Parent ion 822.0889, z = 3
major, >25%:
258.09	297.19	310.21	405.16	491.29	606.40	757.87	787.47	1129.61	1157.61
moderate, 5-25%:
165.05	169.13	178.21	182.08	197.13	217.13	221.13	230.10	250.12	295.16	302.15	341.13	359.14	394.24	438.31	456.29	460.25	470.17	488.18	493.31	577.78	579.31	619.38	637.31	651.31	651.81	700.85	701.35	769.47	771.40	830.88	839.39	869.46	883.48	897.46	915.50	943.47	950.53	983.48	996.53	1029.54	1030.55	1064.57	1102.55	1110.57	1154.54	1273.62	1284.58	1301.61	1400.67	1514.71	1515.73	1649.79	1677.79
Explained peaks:
169.13: internal PV-CO
182.08: y(1)
197.13: internal PV
230.10: a(2)
258.09: b(2)
295.16: y(2)
297.19: internal PAK
310.21: internal PVL
405.16: b(3)
438.31: internal KPVL
460.25: internal YPAK
491.29: y(4)
493.31: internal PAKPV
577.78: b(10)^2
606.40: internal PAKPVL
619.38: y(5)
651.31: b(11)^2
651.81: b(11)^2 13C
700.85: b(12)^2
701.35: b(12)^2 13C
757.87: b(13)^2
771.40: b(6)
787.47: y(7)
830.88: b(14)-NH3^2
839.39: b(14)^2
950.53: y(8)
983.48: b(8)
1030.55: y(18)^2
1064.57: y(9)
1154.54: b(10)
1273.62: a(11)
1284.58: b(11)-NH3
1301.61: b(11)
1400.67: b(12)
1514.71: b(13)
1649.79: a(14)
1677.79: b(14)
Suggested sequence: C[Carbamidomethyl]PFPLRPDNGFVNYPAKPVLY
Probability correct: 99%
Elemental formula: C117H170N28O29S; Precursor error: +1.6 ppm; Explained intensity: 64%; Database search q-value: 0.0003; Neutral mass: 2463.245 Da

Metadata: This one is from Macaca mulatta. The sample: material: depleted plasma; health: cortical injury of primary motor cortex; time: 14 days after injury (before second infusion). The protein sample was treated with trypsin for digestion. Instrument and fragmentation method: Orbitrap Fusion Lumos, HCD.